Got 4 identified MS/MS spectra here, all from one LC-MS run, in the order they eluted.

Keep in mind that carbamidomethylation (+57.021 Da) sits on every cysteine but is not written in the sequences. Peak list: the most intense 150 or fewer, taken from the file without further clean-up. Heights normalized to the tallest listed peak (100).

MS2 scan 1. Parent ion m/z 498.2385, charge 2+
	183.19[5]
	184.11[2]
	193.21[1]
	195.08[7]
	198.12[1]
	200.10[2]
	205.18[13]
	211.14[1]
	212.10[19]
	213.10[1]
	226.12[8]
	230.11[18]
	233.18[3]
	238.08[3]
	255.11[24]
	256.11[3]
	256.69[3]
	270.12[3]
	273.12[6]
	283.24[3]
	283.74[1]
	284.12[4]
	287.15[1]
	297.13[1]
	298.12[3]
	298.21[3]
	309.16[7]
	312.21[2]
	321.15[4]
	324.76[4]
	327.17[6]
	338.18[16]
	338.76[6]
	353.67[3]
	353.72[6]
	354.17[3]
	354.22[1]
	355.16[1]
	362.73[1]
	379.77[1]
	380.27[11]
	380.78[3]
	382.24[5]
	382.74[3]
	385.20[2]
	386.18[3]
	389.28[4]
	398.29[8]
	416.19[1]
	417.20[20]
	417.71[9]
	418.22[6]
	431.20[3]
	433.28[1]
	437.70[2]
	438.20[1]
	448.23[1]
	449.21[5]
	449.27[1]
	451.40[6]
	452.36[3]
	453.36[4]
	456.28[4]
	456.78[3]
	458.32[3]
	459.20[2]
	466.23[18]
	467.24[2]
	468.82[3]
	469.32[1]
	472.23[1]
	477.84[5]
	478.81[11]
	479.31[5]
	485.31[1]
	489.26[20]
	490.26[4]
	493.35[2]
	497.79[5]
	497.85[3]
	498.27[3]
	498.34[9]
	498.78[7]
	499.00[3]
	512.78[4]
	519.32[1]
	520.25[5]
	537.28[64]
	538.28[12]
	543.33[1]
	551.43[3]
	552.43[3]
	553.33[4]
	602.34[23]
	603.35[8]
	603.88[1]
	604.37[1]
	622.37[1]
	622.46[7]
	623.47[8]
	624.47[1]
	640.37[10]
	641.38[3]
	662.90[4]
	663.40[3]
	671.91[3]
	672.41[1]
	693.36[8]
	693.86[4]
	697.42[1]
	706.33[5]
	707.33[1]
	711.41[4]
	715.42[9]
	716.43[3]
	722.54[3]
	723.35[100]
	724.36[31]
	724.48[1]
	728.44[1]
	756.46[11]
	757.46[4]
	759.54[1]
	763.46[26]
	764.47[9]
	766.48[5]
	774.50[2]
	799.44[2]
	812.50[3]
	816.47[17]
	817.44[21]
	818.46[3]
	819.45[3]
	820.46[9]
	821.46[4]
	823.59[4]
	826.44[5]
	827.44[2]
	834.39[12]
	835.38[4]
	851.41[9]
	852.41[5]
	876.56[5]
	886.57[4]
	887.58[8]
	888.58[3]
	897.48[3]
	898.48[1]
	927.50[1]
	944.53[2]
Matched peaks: {"338.18": "y2", "466.23": "y3", "537.28": "y4", "723.35": "y5", "851.41": "y6", "273.12": "b2", "459.20": "b3", "321.15": "y2-NH3", "448.23": "y3-H2O", "449.21": "y3-NH3", "520.25": "y4-NH3", "706.33": "y5-NH3", "353.67": "y5-NH3++", "834.39": "y6-NH3", "255.11": "b2-H2O", "431.20": "a3", "386.18": "internal-QWA", "256.11": "b2-H2O 13C", "354.17": "y5-NH3++ 13C", "538.28": "y4 13C", "707.33": "y5-NH3 13C", "724.36": "y5 13C", "852.41": "y6 13C"}
Leading candidate: (carb)-TQWAQYR (0.99)
Mods: carbamylation on the N-terminus
Calculated mass: 994.4621 Da
Error: +0.4 ppm
Protein match: Rab GTPase-binding effector protein 1 (RABEP1, Q15276)

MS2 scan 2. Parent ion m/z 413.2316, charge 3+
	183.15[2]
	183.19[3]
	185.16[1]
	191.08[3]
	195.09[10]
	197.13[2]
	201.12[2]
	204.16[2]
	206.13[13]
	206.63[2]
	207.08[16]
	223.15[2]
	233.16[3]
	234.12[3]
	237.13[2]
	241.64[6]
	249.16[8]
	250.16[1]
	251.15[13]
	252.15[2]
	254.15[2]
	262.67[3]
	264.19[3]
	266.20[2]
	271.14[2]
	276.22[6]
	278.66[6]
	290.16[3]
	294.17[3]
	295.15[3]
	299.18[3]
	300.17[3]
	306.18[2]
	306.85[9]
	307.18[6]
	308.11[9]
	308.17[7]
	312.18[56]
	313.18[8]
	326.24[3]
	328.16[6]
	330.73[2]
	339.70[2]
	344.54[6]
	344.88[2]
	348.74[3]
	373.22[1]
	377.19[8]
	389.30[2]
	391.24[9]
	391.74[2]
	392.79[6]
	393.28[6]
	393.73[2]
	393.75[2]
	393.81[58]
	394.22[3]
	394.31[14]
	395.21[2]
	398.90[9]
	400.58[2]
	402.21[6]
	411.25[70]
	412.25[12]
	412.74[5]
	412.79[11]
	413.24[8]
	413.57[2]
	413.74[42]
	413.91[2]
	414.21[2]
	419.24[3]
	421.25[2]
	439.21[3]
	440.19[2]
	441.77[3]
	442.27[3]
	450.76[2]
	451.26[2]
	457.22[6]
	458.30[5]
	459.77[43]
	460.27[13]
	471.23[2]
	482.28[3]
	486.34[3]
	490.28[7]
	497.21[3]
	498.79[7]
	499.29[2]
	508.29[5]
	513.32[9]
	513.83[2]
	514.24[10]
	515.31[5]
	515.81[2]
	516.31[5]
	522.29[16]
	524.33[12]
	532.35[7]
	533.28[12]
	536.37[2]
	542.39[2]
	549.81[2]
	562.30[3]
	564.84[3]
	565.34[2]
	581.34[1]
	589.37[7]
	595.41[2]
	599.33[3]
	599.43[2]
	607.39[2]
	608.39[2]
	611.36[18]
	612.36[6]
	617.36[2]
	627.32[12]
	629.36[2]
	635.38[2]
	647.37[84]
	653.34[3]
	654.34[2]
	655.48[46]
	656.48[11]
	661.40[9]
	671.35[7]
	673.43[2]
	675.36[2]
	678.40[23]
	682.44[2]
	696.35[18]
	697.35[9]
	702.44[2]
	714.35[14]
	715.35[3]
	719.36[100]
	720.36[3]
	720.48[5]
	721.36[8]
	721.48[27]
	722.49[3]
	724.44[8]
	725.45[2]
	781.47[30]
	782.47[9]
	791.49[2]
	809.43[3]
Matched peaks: {"312.18": "y2", "411.25": "y3", "206.13": "y3++", "524.33": "y4", "262.67": "y4++", "611.36": "y5", "306.18": "y5++", "724.44": "y6", "781.47": "y7", "391.24": "y7++", "459.77": "y8++", "306.85": "y8+++", "516.31": "y9++", "344.54": "y9+++", "207.08": "b1", "457.22": "b3", "514.24": "b4", "627.32": "b5", "714.35": "b6", "294.17": "y2-H2O", "295.15": "y2-NH3", "394.22": "y3-NH3", "450.76": "y8-H2O++", "439.21": "b3-H2O", "696.35": "b6-H2O", "809.43": "b7-H2O", "599.33": "a5", "308.17": "internal-LHG", "395.21": "internal-HGLS", "421.25": "internal-LHGL", "206.63": "y3++ 13C", "307.18": "y8+++ 13C", "313.18": "y2 13C", "344.88": "y9+++ 13C", "391.74": "y7++ 13C", "412.25": "y3 13C", "460.27": "y8++ 13C", "612.36": "y5 13C", "697.35": "b6-H2O 13C", "715.35": "b6 13C", "725.45": "y6 13C", "782.47": "y7 13C"}
Leading candidate: (carb)-YLHGLSIVHR (0.99)
Mods: carbamylation on the N-terminus
Calculated mass: 1236.6727 Da
Error: +0.2 ppm
Protein match: Serine/threonine-protein kinase DCLK2 (DCLK2, Q8N568)

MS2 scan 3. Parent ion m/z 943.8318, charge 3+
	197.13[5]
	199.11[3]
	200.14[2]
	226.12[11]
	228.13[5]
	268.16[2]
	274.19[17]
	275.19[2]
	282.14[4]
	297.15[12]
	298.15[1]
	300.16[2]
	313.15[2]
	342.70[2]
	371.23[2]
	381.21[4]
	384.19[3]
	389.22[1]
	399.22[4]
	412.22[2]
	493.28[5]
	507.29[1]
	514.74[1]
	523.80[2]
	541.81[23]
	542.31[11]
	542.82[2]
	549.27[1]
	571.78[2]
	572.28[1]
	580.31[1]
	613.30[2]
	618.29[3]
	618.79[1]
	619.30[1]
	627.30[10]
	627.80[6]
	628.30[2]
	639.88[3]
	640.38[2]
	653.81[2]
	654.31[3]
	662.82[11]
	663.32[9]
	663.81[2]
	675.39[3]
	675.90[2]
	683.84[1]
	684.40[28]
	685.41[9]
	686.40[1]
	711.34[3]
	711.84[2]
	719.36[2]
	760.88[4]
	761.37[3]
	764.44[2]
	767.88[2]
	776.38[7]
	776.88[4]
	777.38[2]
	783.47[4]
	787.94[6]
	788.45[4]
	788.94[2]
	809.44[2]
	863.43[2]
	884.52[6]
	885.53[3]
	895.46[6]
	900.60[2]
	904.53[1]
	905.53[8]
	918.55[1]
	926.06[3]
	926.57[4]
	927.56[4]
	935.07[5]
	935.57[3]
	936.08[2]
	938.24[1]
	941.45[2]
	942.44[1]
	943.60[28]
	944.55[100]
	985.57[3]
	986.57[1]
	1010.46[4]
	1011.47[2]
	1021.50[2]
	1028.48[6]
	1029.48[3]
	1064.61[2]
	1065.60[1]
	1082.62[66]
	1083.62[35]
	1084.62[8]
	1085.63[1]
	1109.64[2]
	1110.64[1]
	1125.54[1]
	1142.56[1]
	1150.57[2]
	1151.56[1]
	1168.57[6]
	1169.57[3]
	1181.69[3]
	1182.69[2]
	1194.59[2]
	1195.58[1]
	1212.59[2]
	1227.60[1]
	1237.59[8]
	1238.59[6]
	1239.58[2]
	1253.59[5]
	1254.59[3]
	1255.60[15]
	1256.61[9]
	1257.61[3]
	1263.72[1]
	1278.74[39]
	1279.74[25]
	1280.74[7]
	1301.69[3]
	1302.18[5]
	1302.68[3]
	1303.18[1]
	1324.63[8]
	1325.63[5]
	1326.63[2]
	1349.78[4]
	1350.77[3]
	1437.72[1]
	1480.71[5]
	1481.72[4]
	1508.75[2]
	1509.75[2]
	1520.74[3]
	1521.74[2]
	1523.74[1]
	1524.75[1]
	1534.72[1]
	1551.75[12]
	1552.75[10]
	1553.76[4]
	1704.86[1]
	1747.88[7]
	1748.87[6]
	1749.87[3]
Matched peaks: {"274.19": "y2", "389.22": "y3", "684.40": "y6", "342.70": "y6++", "783.47": "y7", "884.52": "y8", "985.57": "y9", "1082.62": "y10", "541.81": "y10++", "1181.69": "y11", "1278.74": "y12", "639.88": "y12++", "1349.78": "y13", "675.39": "y13++", "787.94": "y15++", "1301.69": "y25++", "228.13": "b2", "863.43": "b8", "1021.50": "b10", "1168.57": "b11", "1255.60": "b12", "1480.71": "b14", "1551.75": "b15", "776.38": "b15++", "1747.88": "b17", "1064.61": "y10-H2O", "1065.60": "y10-NH3", "507.29": "b5-H2O", "1150.57": "b11-H2O", "1237.59": "b12-H2O", "1534.72": "b15-NH3", "200.14": "a2", "197.13": "internal-PV", "199.11": "internal-PT", "226.12": "internal-PQ", "268.16": "internal-APV", "282.14": "internal-PTT-H2O", "297.15": "internal-PQA", "300.16": "internal-PTT", "313.15": "internal-SPQ", "384.19": "internal-SPQA", "399.22": "internal-VPTT", "412.22": "internal-PTVN", "493.28": "internal-PQAPV", "275.19": "y2 13C", "542.31": "y10++ 13C", "542.82": "y10++ 13C2", "640.38": "y12++ 13C", "675.90": "y13++ 13C", "685.41": "y6 13C", "686.40": "y6 13C2", "776.88": "b15++ 13C", "777.38": "b15++ 13C2", "788.45": "y15++ 13C", "788.94": "y15++ 13C2", "885.53": "y8 13C", "986.57": "y9 13C", "1083.62": "y10 13C", "1084.62": "y10 13C2", "1085.63": "y10 13C3", "1169.57": "b11 13C", "1182.69": "y11 13C", "1238.59": "b12-H2O 13C", "1256.61": "b12 13C", "1257.61": "b12 13C2", "1279.74": "y12 13C", "1280.74": "y12 13C2", "1350.77": "y13 13C", "1481.72": "b14 13C", "1552.75": "b15 13C", "1553.76": "b15 13C2", "1748.87": "b17 13C", "1749.87": "b17 13C2"}
Leading candidate: (carb)-AIPTVNHSGTFSPQAPVPTTVPVVDVR (0.99)
Mods: carbamylation on the N-terminus
Calculated mass: 2828.4821 Da
Error: -3.0 ppm
Protein match: Serine/threonine-protein kinase N2 (PKN2, Q16513)

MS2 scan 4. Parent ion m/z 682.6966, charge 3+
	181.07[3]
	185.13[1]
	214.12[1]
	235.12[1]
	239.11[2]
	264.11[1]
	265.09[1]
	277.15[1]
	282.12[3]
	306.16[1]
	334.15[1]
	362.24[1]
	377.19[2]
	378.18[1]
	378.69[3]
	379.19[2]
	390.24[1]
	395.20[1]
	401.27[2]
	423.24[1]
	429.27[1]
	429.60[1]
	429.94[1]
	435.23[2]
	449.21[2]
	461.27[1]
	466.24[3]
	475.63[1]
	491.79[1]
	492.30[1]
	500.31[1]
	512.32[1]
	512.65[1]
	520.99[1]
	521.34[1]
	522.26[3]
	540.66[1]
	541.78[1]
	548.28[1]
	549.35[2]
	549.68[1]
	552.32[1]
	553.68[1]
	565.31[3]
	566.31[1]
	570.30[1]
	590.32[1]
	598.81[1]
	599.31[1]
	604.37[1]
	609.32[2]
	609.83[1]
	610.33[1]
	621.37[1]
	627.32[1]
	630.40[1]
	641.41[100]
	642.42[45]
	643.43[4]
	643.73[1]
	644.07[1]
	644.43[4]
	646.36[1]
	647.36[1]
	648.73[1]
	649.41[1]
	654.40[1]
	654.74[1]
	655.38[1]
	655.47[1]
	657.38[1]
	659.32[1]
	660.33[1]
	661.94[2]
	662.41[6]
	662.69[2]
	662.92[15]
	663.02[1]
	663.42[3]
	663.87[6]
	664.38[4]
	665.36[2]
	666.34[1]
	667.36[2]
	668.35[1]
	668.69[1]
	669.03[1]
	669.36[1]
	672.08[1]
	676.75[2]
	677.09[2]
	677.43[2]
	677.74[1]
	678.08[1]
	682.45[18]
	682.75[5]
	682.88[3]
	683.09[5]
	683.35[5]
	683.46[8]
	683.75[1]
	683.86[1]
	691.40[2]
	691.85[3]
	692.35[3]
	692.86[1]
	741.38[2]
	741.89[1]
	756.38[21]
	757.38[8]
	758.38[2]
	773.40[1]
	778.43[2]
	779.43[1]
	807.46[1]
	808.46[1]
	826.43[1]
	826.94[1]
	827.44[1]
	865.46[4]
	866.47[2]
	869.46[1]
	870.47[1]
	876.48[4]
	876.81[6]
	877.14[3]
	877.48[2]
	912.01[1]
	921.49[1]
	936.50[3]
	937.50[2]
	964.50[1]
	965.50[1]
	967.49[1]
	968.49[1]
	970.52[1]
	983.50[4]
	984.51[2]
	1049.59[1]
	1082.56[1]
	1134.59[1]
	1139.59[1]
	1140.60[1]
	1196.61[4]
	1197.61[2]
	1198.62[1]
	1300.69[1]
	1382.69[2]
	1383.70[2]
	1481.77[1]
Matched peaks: {"435.23": "y3", "522.26": "y4", "659.32": "y5", "756.38": "y6", "378.69": "y6++", "869.46": "y7", "983.50": "y8", "541.78": "y9++", "1139.59": "y10", "570.30": "y10++", "1196.61": "y11", "598.81": "y11++", "1382.69": "y12", "691.85": "y12++", "1481.77": "y13", "741.38": "y13++", "826.43": "y15++", "181.07": "b1", "282.12": "b2", "395.20": "b3", "466.24": "b4", "565.31": "b5", "964.50": "b9", "264.11": "b2-H2O", "377.19": "b3-H2O", "646.36": "b6-H2O", "936.50": "a9", "214.12": "internal-GGV", "379.19": "y6++ 13C", "566.31": "b5 13C", "599.31": "y11++ 13C", "660.33": "y5 13C", "692.35": "y12++ 13C", "692.86": "y12++ 13C2", "741.89": "y13++ 13C", "757.38": "y6 13C", "758.38": "y6 13C2", "826.94": "y15++ 13C", "827.44": "y15++ 13C2", "937.50": "a9 13C", "965.50": "b9 13C", "984.51": "y8 13C", "1140.60": "y10 13C", "1197.61": "y11 13C", "1198.62": "y11 13C2", "1383.70": "y12 13C"}
Leading candidate: (carb)-HTIAVVWGGVNIPHSPYR (0.90)
Mods: carbamylation on the N-terminus
Calculated mass: 2045.0595 Da
Error: +4.1 ppm
Protein match: Filamin-B (FLNB, O75369)

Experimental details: Sample from Homo sapiens. Sample details: strain: BT-474; material: cultured breast cancer cells; extract: full proteome, hydrophilic strong anion exchange fractionation; fraction: 3. Digestion of the proteins employed trypsin. Dissociation method: HCD.